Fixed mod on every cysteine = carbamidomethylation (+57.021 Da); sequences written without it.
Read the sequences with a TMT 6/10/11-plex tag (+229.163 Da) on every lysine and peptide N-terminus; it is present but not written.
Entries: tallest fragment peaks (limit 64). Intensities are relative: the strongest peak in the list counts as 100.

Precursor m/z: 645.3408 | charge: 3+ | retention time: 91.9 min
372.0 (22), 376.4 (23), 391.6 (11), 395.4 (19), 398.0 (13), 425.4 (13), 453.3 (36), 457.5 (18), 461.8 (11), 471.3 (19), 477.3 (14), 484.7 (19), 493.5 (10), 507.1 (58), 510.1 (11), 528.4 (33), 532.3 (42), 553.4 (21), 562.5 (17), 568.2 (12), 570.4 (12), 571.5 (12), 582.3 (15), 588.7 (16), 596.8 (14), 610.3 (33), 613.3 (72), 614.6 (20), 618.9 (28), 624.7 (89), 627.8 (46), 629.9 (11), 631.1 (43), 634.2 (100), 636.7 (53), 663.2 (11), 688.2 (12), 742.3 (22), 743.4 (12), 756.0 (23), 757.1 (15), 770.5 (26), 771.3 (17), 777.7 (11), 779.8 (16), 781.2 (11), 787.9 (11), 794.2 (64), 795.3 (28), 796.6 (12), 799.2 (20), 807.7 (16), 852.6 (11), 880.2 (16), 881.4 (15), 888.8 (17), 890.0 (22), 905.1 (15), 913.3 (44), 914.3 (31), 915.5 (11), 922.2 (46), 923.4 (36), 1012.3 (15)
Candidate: IQGLTGNVQFDHYGR (prob. 99%)
Modifications: only the fixed ones; Bonds covered: 11 of 14; Protein match: Glutamate receptor 4 (GRIA4, P48058); Organism: Homo sapiens; Neutral mass: 1933.001 Da; Residues whose order the peaks leave open: L4-T5, F10-D11, Y13-G14
Fragment matches: 461.8 y7(2+), 471.3 b2, 507.1 b8(2+), 528.4 b3, 532.3 y4, 568.2 y9(2+), 596.8 y10(2+), 742.3 b5, 743.4 b5 isotope, 770.5 b12(2+), 794.2 y6, 795.3 y6 isotope, 796.6 y14(2+), 880.2 b14(2+), 913.3 b7, 914.3 b7 isotope, 922.2 y7

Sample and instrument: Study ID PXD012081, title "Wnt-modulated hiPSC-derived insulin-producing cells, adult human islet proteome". Material from Homo sapiens was analysed. Experimental condition: run type: fraction series; material: hiPSC-derived pancreatic endocrine cells and adult pancreatic islets (mixed in TMT pool); extract: basic pH reversed-phase peptide fraction. For digestion, trypsin was used. Acquisition details: instrument Orbitrap Fusion, fragmentation CID. Fragment m/z values are accurate only to about 0.5.